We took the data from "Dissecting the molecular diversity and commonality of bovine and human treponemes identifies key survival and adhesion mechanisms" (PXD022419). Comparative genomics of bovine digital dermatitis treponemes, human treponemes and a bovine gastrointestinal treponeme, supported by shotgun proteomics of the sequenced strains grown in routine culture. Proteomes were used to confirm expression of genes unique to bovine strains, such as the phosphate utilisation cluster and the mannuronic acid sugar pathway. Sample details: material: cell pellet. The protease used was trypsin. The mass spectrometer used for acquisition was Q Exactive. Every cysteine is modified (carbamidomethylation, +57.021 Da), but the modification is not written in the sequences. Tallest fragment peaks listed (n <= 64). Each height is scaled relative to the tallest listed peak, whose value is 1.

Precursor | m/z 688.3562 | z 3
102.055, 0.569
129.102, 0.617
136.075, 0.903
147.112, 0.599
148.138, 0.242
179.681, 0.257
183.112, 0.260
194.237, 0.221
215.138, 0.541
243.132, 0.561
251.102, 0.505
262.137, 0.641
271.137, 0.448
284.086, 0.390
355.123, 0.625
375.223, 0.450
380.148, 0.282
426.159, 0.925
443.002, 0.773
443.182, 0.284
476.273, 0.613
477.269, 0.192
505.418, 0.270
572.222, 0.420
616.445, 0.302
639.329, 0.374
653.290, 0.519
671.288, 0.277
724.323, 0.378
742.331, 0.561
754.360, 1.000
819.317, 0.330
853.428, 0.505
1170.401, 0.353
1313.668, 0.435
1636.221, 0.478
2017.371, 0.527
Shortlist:
  EGDAAQVAILELVDYTLDK (firm)
PTMs: none; Elemental formula: C91H147N21O33; Precursor mass error: -0.1 ppm; Bond coverage: 10 of 18; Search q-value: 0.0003; Protein match: Large ribosomal subunit protein bL17 (rplQ, A0AA87TFS5); Order taken from the database: E1-Q6, I9-L12
Marked peaks: 102.055 -> a1, 129.102 -> y1-H2O, 136.075 -> Imm-Y, 147.112 -> y1, 215.138 -> int(TL), 243.132 -> int(LE), 262.137 -> y2, 271.137 -> int(AAQ), 284.086 -> b3-H2O, 355.123 -> b4-H2O, 375.223 -> y3, 426.159 -> b5-H2O, 476.273 -> y4, 572.222 -> b6, 639.329 -> y5, 653.290 -> b7-H2O, 671.288 -> b7, 724.323 -> b8-H2O, 742.331 -> b8, 754.360 -> y6, 853.428 -> y7